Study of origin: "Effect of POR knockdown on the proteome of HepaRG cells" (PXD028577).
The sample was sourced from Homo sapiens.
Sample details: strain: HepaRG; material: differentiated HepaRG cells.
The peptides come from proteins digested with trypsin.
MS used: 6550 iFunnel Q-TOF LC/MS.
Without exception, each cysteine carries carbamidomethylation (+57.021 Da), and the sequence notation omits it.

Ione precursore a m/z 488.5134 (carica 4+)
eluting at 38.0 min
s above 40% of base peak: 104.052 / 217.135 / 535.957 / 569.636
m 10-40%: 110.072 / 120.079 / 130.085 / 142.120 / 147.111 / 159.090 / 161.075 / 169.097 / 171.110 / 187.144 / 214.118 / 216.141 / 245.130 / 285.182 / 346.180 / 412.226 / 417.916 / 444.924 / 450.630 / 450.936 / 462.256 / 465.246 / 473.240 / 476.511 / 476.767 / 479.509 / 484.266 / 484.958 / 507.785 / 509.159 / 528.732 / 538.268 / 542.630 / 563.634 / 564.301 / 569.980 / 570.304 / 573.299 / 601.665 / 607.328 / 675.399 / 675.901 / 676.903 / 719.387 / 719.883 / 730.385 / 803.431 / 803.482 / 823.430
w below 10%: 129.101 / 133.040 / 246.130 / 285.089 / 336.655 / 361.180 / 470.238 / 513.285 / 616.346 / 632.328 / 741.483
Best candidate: MLTPAFHFNILKPYMK
Confidence in the match: strong, 90%
Modified residues: none
Elemental formula: C94H143N21O20S2
Calculated mass: 1950.0260 Da
Bond coverage: 7 of 15
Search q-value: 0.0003
Stretches of unproven order: P4-A5, F6-F8, N9-K12, P13-M15
Peak assignments: immonium M at 104.05 | immonium H at 110.07 | immonium F at 120.08 | y1-H2O at 129.10 | y1-NH3 at 130.09 | y1 at 147.11 | internal PA at 169.10 | a2 at 217.14 | b2 at 245.13 | b3 at 346.18 | b8^2+ at 473.24 | precursor-NH3^4+ at 484.27 | y13^3+ at 535.96 | y4 at 538.27 | y14^3+ at 569.64 | y15^3+ at 607.33 | y11^2+ at 719.39 | y11^2+ 13C at 719.88 | y13^2+ at 803.43